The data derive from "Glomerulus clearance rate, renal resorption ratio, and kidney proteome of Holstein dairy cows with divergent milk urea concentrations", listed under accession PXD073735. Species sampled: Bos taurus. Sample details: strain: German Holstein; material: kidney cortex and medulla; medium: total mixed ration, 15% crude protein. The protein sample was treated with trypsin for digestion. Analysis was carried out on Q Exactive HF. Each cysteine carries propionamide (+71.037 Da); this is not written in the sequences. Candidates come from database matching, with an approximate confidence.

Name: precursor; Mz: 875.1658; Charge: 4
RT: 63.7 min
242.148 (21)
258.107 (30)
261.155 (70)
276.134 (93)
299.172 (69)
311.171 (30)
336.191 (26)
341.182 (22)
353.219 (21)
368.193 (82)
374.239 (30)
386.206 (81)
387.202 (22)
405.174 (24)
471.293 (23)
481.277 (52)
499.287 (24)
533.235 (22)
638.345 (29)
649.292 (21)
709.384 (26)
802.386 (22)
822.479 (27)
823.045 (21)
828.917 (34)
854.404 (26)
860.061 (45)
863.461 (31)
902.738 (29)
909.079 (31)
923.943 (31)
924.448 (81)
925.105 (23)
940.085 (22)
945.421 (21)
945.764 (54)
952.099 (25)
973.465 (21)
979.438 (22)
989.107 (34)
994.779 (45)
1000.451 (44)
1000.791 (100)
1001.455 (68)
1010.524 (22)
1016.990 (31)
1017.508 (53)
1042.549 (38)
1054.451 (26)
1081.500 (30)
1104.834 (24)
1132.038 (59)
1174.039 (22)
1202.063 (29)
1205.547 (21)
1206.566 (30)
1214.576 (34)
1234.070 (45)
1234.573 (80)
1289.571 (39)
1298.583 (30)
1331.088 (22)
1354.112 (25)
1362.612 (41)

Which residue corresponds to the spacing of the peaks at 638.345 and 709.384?
Gap of 71.039 observed, consistent with residue mass 71.037 for alanine (A).

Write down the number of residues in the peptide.
Peptide length = 30 residues.

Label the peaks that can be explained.
242.148 LQ internal; 258.107 QE internal; 261.155 y2; 276.134 FQ internal; 299.172 b3; 311.171 y5-NH3^2; 368.193 b4-H2O; 374.239 y3; 386.206 b4; 405.174 FQE internal; 471.293 a5; 481.277 b5-H2O; 499.287 b5; 533.235 FQEQ internal; 638.345 y5; 709.384 y6; 822.479 y7; 823.045 y21^3; 923.943 y15^2; 945.421 b17^2; 973.465 y16^2; 1000.451 y25^3; 1000.791 y25^3 isotope; 1016.990 y17^2; 1042.549 y9; 1081.500 y18^2; 1132.038 y19^2; 1202.063 y21-CH4SO^2; 1205.547 y20^2; 1234.070 y21^2; 1234.573 y21^2 isotope; 1289.571 y22-NH3^2; 1354.112 y23-NH3^2; 1362.612 y23^2

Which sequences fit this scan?
GLQSIFQEQGM[Oxidation]TESVHTWQDHGYLATYINK
How sure: very high

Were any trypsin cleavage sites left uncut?
No site was missed.